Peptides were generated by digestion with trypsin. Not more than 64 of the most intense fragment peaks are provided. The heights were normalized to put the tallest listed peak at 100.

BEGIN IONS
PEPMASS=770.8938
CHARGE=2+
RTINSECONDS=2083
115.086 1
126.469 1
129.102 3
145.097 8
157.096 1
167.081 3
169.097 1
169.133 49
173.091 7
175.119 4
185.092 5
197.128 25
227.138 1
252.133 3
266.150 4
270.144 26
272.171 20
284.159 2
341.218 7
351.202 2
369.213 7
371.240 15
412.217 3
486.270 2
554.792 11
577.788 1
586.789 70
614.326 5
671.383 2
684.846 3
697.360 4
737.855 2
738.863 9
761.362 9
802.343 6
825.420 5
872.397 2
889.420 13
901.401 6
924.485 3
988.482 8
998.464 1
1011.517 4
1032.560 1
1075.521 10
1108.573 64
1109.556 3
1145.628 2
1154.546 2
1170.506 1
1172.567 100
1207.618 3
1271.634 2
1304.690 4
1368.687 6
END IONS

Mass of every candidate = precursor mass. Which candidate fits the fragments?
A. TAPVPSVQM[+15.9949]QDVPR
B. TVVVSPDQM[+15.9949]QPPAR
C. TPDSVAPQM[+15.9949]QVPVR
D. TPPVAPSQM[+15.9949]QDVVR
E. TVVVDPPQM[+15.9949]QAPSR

Option: A; peptide: TAPVPSVQM[+15.9949]QDVPR. Matches among the b and y ions: 17 for A, 1 for B, 3 for C, 2 for D and 1 for E.

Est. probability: 99%
Assignments: 145.097: a2; 157.096: internal PS-CO; 167.081: internal PS-H2O; 169.097: internal AP; 169.133: internal PV-CO; 173.091: b2; 175.119: y1; 185.092: internal PS; 197.128: internal PV; 252.133: b3-H2O; 266.150: internal VPS-H2O; 270.144: b3; 272.171: y2; 284.159: internal VPS; 341.218: a4; 351.202: b4-H2O; 369.213: b4; 371.240: y3; 412.217: internal PSVQ; 486.270: y4; 554.792: y10-CH4SO^2; 577.788: y10-H2O^2; 586.789: y10^2; 614.326: y5; 684.846: y12^2; 697.360: y6-CH4SO; 761.362: y6; 825.420: y7-CH4SO; 872.397: y7-NH3; 889.420: y7; 924.485: y8-CH4SO; 988.482: y8; 1011.517: y9-CH4SO; 1075.521: y9; 1108.573: y10-CH4SO; 1154.546: y10-H2O; 1172.567: y10; 1271.634: y11; 1304.690: y12-CH4SO; 1368.687: y12